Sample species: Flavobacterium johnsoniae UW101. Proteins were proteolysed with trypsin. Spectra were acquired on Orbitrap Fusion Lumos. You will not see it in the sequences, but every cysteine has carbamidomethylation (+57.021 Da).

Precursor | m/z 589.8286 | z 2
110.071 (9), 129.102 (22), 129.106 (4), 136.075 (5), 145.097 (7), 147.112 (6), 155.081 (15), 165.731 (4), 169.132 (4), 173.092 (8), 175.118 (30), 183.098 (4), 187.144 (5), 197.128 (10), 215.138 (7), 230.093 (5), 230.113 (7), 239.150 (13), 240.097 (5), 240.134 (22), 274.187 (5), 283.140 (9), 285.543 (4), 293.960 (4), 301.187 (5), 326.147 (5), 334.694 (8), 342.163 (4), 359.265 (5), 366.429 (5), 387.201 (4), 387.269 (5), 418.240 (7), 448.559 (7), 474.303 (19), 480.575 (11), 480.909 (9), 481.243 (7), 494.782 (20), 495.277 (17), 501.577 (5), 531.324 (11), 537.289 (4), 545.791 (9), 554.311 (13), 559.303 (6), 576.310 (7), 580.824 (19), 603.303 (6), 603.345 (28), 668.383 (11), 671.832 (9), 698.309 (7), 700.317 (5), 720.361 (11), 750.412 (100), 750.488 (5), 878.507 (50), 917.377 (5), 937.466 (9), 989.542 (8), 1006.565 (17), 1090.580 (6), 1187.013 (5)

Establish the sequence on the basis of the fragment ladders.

Precursor at m/z 589.8286 and 2+, hence neutral mass 1177.643 Da.

Here is the y series, read from the C-terminus and starting from water plus a proton (19.018):
y1 175.118: +156.100 = R
y2 274.187: +99.069 = V
y3 387.269: +113.082 = L/I
y4 474.303: +87.034 = S
y5 603.345: +129.042 = E
y6 750.412: +147.067 = F
y7 878.507: +128.095 = K
y8 1006.565: +128.058 = Q
The whole peptide (MH+) lies 172.08 above the last y ion, matching possibly A + T (order not shown)

b ladder as read from the N-terminus, with a proton (1.007) as the base:
b2 173.092: +172.085 = possibly A + T (order not shown)
b? 576.310: +403.218 = an unassigned stretch

Result: <172.085>QKFESLVR, incomplete where a mass is shown. Mass does not tell L from I, so L stands for either.

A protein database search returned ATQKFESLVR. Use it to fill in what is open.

The gap of 172.085 is AT, calculated 172.085.
Whole peptide: calculated 1177.646 Da, measured 1177.643.

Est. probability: 99%
Explained peaks: 175.118 -> y1; 274.187 -> y2; 387.269 -> y3; 474.303 -> y4; 603.345 -> y5; 750.412 -> y6; 878.507 -> y7; 1006.565 -> y8; 554.311 -> y9(2+); 173.092 -> b2; 576.310 -> b5; 989.542 -> y8-17; 494.782 -> y8-18(2+); 495.277 -> y8-17(2+); 1090.580 -> y9-17; 545.791 -> y9-17(2+); 155.081 -> b2-18; 283.140 -> b3-18; 145.097 -> a2; 580.824 -> parent-18(2+); 230.113 -> internal TQ